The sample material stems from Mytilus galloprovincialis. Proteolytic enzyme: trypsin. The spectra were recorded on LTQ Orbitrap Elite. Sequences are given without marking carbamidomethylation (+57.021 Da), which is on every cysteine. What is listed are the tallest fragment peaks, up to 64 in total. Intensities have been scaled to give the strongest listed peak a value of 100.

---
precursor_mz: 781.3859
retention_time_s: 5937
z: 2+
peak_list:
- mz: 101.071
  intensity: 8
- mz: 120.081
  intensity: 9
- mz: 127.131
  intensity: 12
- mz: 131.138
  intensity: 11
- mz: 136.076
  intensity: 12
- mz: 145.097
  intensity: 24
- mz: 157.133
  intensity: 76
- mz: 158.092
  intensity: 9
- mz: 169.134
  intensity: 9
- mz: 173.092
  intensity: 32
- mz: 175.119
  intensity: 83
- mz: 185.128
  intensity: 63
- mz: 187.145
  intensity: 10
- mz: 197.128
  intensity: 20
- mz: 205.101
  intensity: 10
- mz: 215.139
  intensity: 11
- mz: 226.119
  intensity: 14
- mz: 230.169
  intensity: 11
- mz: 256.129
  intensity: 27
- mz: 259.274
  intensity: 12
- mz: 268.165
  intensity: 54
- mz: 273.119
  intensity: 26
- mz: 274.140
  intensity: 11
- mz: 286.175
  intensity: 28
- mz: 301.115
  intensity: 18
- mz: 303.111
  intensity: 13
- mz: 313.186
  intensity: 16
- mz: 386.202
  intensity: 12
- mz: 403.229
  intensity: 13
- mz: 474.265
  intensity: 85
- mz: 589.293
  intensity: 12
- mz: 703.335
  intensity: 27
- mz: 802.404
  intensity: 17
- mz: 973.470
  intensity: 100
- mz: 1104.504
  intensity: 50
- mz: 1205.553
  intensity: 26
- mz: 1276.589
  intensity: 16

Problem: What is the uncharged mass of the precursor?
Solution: It comes to 1560.757 Da, via (m/z − 1.00728) × 2.

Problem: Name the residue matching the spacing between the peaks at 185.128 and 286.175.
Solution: Observed difference: 101.047. Matching residue: threonine (T). Residue mass: 101.048.

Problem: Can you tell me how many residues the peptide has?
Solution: 15 residues.

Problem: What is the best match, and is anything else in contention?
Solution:
* ALTATMGNVNDAIDR (99%)

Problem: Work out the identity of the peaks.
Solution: 175.12 = y(1), 403.23 = y(3), 474.27 = y(4), 703.34 = y(6), 802.40 = y(7), 1104.50 = y(10), 1205.55 = y(11), 1276.59 = y(12), 185.13 = b(2), 286.18 = b(3), 589.29 = b(6), 973.47 = b(10), 158.09 = y(1)-NH3, 273.12 = y(2)-NH3, 386.20 = y(3)-NH3, 268.17 = b(3)-H2O, 157.13 = a(2), 145.10 = internal-TA-CO, 173.09 = internal-TA, 187.15 = internal-LT-CO, 197.13 = internal-LT-H2O, 215.14 = internal-LT, 256.13 = internal-TAT-H2O, 274.14 = internal-TAT, 301.12 = internal-NDA, 303.11 = internal-MGN

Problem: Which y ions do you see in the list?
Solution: y1, y3, y4, y6, y7, y10, y11 and y12.

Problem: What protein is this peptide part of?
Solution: Ubiquilin-4 (MGAL_10B000573, A0A8B6EZ75), residues 555 to 569.

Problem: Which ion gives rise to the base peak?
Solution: The signal at m/z 973.470 corresponds to b(10), namely the first 10 residues (ALTATMGNVN), charge 1+.